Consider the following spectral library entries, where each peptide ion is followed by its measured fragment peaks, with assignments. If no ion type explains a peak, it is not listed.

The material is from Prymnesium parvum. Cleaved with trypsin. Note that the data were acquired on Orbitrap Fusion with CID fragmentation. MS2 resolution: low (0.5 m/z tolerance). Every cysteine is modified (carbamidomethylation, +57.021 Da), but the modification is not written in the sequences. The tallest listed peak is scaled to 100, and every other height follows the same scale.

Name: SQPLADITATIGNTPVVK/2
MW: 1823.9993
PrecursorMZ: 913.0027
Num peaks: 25
442.33 52 y4
543.18 11 y5
657.48 34 y6
714.55 85 y7
725.40 29 b7
726.28 16 b7 13C
805.50 72 y16²⁺
826.43 16 b8
827.60 30 y8
879.43 16 b9-H2O
897.29 17 b9
904.04 100 p-H2O²⁺
928.47 33 y9
998.57 13 b10
999.63 19 y10
1093.64 74 b11-H2O
1100.71 53 y11
1150.58 11 b12-H2O
1168.62 31 b12
1213.71 15 y12
1328.88 13 y13
1365.77 10 b14-H2O
1383.71 75 b14
1610.00 10 y16
1678.81 17 b17
Certainty: 99%

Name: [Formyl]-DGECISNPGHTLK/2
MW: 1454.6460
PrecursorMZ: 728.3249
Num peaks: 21
330.14 11 b3
361.33 15 y3
472.07 23 b4-H2O
483.66 11 y9²⁺
490.11 49 b4
555.31 15 y5
563.72 10 y10²⁺
603.14 27 b5
652.35 97 y6
653.19 13 y6 13C
656.72 19 y12²⁺
690.25 11 b6
719.77 96 p-H2O²⁺
766.42 24 y7
853.48 100 y8
854.44 29 y8 13C
966.50 26 y9
967.60 11 y9 13C
1095.45 17 b10
1196.43 10 b11
1309.44 12 b12
Certainty: 85%

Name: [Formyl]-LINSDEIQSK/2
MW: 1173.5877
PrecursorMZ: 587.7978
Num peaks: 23
227.15 5 a2
234.20 19 y2
255.14 17 b2
344.14 4 y3-H2O
362.20 27 y3
363.25 5 y3 13C
369.25 7 b3
456.19 18 b4
460.73 9 y8²⁺
475.29 12 y4
579.28 100 p-H2O²⁺
604.38 5 y5
700.33 16 b6
719.39 17 y6
720.46 4 y6 13C
806.43 20 y7
807.43 7 y7 13C
813.42 32 b7
814.43 11 b7 13C
920.41 18 y8
921.51 9 y8 13C
941.43 4 b8
1028.49 8 b9
Certainty: 90%